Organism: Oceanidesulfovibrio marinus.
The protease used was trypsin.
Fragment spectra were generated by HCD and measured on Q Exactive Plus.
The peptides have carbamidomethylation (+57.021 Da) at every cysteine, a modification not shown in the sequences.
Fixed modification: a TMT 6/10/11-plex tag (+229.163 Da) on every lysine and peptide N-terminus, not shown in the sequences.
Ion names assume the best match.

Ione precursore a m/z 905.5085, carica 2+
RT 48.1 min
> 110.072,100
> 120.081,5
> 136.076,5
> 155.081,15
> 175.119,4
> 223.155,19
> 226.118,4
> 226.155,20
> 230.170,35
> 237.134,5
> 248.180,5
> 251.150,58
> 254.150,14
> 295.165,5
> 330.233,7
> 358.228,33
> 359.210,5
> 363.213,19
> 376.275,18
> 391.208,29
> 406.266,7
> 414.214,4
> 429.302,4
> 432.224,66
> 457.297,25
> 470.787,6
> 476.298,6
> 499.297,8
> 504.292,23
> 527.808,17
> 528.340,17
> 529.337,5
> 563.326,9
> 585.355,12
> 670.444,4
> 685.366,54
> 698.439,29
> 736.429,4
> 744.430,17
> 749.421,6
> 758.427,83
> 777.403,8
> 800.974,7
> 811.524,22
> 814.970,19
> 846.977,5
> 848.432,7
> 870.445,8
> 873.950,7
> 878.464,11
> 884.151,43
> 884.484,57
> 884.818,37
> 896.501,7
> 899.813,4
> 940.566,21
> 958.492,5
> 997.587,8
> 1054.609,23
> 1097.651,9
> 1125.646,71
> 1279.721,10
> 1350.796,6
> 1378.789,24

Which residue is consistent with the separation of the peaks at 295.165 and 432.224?
That is a gap of 137.059, so it matches histidine (H) (residue mass 137.059).

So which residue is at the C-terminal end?
Tyrosine, written Y.

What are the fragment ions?
110.072 = Imm-H, 136.076 = Imm-Y, 155.081 = int. PG, 223.155 = int. HL-CO, 226.118 = int. GAP, 230.170 = whole tag, 237.134 = int. VH, 251.150 = int. HL, 254.150 = int. PGV, 295.165 = y2, 330.233 = a1, 358.228 = b1, 391.208 = int. PGVH, 414.214 = y3-H2O, 429.302 = a2, 432.224 = y3, 457.297 = b2, 504.292 = int. PGVHL, 585.355 = b4, 670.444 = a5, 685.366 = y6, 698.439 = b5, 749.421 = b14-H2O 2+, 758.427 = b14 2+, 811.524 = b6, 814.970 = b15 2+, 870.445 = y9, 896.501 = p-H2O 2+, 940.566 = b7, 997.587 = b8, 1054.609 = b9, 1097.651 = a10, 1125.646 = b10, 1279.721 = b12, 1350.796 = a13, 1378.789 = b13

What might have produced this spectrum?
QVAGLLEGGAPGVHLY
Estimated probability: 0.99

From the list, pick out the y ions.
y2, y3, y6 and y9.